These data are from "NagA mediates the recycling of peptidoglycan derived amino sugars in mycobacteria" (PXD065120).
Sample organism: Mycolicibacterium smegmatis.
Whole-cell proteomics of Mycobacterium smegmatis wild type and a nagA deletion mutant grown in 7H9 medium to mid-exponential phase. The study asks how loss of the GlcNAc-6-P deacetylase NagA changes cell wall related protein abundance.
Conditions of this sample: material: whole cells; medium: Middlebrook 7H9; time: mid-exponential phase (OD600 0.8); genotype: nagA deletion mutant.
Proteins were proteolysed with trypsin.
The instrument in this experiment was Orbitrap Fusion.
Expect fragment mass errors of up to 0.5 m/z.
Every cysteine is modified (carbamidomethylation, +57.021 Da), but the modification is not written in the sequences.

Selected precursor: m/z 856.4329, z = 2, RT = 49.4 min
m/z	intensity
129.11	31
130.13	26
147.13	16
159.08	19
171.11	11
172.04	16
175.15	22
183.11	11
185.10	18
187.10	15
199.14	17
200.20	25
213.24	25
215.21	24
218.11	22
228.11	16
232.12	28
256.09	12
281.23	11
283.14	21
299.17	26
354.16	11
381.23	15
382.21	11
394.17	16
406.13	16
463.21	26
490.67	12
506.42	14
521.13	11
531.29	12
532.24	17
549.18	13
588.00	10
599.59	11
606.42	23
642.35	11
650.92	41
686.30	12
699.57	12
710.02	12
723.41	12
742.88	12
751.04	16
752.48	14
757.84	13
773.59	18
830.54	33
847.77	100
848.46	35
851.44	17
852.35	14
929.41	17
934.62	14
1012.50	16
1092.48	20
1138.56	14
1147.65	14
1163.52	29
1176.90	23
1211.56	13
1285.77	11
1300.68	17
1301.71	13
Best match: QVALHAENWTVGGMAK, 99%
Chemical formula: C75H118N22O22S | Calculated mass: 1710.8512 Da | Share of listed intensity explained: 41% | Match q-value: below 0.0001 | Organism: Mycolicibacterium smegmatis | Measured neutral mass: 1710.851 Da | Stretches of unproven order: Q1-V2, E7-V11, G13-M14
Identified fragments:
- y1-H2O, 129.11
- y1, 147.13
- imm(W), 159.08
- a2 or y2-H2O, 200.20
- y2, 218.11
- b2, 228.11
- b3-H2O, 281.23
- b3, 299.17
- b4-H2O, 394.17
- y4, 406.13
- y5, 463.21
- b5-H2O, 531.29
- b5-NH3, 532.24
- b5, 549.18
- y12 2+, 650.92
- y14 2+, 742.88
- precursor-H2O 2+, 847.77
- y10, 1092.48
- y11, 1163.52
- y12, 1300.68
- y12 13C, 1301.71